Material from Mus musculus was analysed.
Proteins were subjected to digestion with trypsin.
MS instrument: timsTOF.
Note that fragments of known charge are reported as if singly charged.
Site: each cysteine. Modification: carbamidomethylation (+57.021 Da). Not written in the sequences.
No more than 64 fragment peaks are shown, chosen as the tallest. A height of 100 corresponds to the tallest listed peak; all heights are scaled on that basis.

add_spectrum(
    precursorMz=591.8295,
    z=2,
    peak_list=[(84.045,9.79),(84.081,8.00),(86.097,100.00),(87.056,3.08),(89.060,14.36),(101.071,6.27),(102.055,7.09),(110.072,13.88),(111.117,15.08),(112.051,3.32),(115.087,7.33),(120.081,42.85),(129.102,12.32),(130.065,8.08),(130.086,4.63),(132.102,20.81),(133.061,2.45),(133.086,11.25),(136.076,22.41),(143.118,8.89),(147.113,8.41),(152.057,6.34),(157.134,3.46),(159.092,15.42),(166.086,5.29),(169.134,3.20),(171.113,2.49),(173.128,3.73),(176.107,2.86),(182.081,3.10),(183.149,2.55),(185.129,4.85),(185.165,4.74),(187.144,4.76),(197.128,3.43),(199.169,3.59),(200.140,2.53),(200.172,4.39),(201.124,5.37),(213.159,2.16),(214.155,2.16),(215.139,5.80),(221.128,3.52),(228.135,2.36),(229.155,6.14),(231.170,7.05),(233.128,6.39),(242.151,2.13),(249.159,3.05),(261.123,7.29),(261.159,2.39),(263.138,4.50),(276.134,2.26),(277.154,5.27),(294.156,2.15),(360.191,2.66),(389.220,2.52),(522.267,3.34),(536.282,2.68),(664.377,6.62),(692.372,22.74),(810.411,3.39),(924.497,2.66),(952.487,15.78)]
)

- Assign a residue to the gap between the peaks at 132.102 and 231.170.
  The step is 99.068; valine (V) has residue mass 99.068 and matches it.

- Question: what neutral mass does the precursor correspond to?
  It comes to 1181.644 Da, via (m/z − 1.00728) × 2.

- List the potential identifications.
  1. GIDIHGVPYVI (0.98)

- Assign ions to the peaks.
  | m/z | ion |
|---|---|
| 86.097 | immonium L/I |
| 110.072 | immonium H |
| 132.102 | y1 |
| 136.076 | immonium Y |
| 143.118 | a2 |
| 169.134 | VP-CO internal |
| 171.113 | b2 |
| 197.128 | VP internal |
| 213.159 | y2-H2O |
| 231.170 | y2 |
| 233.128 | PY-CO internal |
| 261.123 | PY internal |
| 263.138 | YV internal |
| 294.156 | HGV internal |
| 360.191 | VPY internal |
| 536.282 | b5 |
| 664.377 | a7 |
| 692.372 | b7 |
| 924.497 | a9 |
| 952.487 | b9 |